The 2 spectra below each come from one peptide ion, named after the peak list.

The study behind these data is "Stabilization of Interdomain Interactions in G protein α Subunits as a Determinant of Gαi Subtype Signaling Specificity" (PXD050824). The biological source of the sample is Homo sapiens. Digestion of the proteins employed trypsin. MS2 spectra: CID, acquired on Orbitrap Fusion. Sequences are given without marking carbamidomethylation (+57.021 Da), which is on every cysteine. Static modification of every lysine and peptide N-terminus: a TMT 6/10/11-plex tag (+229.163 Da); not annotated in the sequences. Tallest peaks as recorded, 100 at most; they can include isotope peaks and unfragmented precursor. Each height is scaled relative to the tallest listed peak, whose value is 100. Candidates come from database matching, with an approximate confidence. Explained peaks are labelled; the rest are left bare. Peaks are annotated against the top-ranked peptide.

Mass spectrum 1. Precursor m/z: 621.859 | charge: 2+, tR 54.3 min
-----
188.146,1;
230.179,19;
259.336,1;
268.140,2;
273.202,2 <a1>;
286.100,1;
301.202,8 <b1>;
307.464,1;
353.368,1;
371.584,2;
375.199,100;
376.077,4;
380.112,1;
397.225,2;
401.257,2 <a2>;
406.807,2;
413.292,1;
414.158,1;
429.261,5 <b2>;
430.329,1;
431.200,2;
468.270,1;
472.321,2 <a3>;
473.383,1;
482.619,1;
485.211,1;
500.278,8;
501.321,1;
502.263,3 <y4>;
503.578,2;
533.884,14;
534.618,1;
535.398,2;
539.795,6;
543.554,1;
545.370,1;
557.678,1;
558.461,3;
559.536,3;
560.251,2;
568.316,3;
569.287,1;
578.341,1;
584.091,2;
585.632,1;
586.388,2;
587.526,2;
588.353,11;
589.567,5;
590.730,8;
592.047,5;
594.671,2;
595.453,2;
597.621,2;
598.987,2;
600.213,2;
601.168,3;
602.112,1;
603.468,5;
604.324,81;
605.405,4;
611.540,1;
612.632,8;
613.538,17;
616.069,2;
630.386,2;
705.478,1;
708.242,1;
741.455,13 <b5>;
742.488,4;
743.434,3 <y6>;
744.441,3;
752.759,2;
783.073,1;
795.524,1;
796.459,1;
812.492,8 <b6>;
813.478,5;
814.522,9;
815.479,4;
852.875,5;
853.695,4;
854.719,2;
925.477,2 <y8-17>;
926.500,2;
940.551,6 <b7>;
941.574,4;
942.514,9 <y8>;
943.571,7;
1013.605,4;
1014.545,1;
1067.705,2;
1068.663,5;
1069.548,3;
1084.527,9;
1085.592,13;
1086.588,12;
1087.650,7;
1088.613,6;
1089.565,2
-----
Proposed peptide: AQALQAQQR
Conf.: 0.90
Mods: only the fixed ones; Molecular formula: C49[13C]4H92N17[15N]O16

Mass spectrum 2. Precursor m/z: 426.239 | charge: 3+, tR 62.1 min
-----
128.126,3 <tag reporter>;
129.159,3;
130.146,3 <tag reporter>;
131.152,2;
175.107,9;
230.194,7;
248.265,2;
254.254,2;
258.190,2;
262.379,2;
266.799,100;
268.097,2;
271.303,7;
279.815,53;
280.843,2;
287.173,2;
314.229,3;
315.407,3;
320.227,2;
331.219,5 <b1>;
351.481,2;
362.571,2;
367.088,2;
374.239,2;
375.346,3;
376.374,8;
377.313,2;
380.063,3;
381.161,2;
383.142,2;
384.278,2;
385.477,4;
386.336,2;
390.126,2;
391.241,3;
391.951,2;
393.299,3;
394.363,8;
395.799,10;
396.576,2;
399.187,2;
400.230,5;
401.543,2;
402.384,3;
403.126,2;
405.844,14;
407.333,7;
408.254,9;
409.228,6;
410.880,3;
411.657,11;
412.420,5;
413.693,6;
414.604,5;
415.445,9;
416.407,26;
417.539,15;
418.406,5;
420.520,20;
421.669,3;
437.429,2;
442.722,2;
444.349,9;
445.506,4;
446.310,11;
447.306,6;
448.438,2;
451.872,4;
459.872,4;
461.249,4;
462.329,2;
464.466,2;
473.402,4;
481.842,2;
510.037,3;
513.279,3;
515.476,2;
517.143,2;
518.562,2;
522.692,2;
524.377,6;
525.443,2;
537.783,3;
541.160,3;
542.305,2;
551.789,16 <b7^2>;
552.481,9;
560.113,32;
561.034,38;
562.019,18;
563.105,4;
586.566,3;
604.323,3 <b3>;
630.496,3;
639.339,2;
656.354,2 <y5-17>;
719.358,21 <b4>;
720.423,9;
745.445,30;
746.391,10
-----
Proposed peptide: TLCDNLRR
Conf.: 0.90
Mods: only the fixed ones; Molecular formula: C49[13C]4H94N17[15N]O16S